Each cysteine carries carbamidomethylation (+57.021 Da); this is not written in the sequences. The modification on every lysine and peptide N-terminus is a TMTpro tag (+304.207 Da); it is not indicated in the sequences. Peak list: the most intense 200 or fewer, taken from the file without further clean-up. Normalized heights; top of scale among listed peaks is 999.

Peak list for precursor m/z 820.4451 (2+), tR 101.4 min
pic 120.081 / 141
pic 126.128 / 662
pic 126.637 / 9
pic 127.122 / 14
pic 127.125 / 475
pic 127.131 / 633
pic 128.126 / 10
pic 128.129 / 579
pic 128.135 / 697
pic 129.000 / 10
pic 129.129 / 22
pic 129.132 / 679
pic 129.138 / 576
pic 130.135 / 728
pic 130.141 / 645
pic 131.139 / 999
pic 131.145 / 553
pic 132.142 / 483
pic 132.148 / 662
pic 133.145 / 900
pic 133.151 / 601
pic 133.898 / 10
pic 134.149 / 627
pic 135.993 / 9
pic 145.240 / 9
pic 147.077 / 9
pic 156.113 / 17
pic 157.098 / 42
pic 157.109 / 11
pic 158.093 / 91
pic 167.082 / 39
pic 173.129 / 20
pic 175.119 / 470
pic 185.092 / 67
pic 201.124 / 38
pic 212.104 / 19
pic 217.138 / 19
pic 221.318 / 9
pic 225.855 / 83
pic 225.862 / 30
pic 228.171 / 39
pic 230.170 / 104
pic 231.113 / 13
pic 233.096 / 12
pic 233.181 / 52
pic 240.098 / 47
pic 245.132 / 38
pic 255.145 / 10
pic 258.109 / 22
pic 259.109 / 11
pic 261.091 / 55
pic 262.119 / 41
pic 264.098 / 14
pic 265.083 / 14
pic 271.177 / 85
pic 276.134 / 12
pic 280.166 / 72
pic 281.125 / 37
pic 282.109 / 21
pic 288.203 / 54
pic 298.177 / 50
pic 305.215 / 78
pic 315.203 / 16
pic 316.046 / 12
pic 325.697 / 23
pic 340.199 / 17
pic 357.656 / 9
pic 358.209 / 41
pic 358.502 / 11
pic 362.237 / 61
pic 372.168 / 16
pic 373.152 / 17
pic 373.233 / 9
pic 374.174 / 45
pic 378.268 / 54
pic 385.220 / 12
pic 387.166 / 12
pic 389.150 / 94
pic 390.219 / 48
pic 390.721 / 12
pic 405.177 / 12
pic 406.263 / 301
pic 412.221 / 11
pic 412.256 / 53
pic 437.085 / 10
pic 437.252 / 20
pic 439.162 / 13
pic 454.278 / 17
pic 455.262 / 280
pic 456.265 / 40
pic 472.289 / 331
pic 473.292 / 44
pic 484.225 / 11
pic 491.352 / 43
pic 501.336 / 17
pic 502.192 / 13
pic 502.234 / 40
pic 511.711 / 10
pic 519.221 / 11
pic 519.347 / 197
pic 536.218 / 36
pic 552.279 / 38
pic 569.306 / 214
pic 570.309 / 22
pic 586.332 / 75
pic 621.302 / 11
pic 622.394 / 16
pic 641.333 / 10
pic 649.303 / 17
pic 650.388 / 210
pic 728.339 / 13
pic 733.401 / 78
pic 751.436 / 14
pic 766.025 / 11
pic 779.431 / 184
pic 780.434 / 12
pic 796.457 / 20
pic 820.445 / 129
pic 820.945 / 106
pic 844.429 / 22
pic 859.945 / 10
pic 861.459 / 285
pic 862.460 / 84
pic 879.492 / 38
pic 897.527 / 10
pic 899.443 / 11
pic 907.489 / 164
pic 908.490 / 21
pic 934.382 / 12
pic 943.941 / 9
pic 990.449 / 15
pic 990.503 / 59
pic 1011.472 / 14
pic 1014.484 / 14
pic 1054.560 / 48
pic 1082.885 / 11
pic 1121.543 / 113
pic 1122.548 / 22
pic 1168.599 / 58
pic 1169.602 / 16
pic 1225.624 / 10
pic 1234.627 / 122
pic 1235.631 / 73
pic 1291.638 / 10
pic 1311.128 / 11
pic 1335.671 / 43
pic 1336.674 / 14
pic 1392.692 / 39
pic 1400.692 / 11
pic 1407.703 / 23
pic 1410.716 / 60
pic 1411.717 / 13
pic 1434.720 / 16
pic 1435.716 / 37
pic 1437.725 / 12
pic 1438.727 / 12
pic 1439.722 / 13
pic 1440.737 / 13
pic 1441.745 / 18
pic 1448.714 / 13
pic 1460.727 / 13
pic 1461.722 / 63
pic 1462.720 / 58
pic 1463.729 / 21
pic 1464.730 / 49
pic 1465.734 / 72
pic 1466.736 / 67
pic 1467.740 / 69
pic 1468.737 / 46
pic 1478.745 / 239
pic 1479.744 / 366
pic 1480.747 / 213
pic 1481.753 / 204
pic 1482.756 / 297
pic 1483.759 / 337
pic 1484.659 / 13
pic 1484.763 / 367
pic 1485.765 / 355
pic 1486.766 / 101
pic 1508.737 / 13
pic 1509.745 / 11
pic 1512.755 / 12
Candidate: TIMEQFNPSLR, almost certain, 99%
Error: +2.0 ppm
Explained intensity: 78%
Backbone bonds with an ion: 9 of 10
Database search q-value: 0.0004
Protein match: BAR/IMD domain-containing adapter protein 2 (Baiap2, Q6GMN2)
Protein positions: 19-29
Residues the ladder does not order: P8-S9
Marked peaks:
120.081: Imm-F
126.128: reporter
127.122: reporter
127.125: reporter
127.131: reporter
128.126: reporter
128.129: reporter
128.135: reporter
129.129: reporter
129.132: reporter
129.138: reporter
130.135: reporter
130.141: reporter
131.139: reporter
131.145: reporter
132.142: reporter
132.148: reporter
133.145: reporter
133.151: reporter
134.149: reporter
157.098: internal PS-CO
157.109: y1-H2O
158.093: y1-NH3
167.082: internal PS-H2O
173.129: internal SL-CO
175.119: y1
185.092: internal PS
201.124: internal SL
212.104: internal NP
217.138: internal IM-CO
233.096: internal ME-CO
240.098: internal EQ-H2O
245.132: internal IM
258.109: internal EQ
261.091: internal ME
262.119: internal FN
271.177: y2-NH3
276.134: internal QF
280.166: internal PSL-H2O
288.203: y2
298.177: internal PSL
305.215: whole tag
358.209: y3-NH3
374.174: internal IME
378.268: a1
387.166: internal EQF-H2O
389.150: internal MEQ
405.177: internal EQF
406.263: b1
412.221: internal NPSL
454.278: y4-H2O
455.262: y4-NH3
456.265: y4-NH3 isotope
472.289: y4
473.292: y4 isotope
491.352: a2
501.336: b2-H2O
502.234: internal IMEQ
519.221: internal EQFN
519.347: b2
536.218: internal MEQF
569.306: y5-NH3
570.309: y5-NH3 isotope
586.332: y5
622.394: a3
650.388: b3
733.401: y6
751.436: a4
779.431: b4
780.434: b4 isotope
820.445: p(2+)
820.945: p(2+) isotope
844.429: y7-NH3
861.459: y7
862.460: y7 isotope
879.492: a5
907.489: b5
908.490: b5 isotope
990.503: y8
1054.560: b6
1121.543: y9
1122.548: y9 isotope
1168.599: b7
1169.602: b7 isotope
1234.627: y10
1235.631: y10 isotope
1335.671: b9-NH3
1336.674: b9-NH3 isotope

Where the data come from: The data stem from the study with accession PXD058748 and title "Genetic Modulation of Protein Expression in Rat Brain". Source organism: Rattus norvegicus. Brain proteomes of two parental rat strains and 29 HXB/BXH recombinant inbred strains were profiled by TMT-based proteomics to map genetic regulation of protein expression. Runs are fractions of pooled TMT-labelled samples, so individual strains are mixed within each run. Experimental condition: material: whole brain. The digesting enzyme was trypsin. The spectra come from Orbitrap Fusion, and fragmentation was by HCD.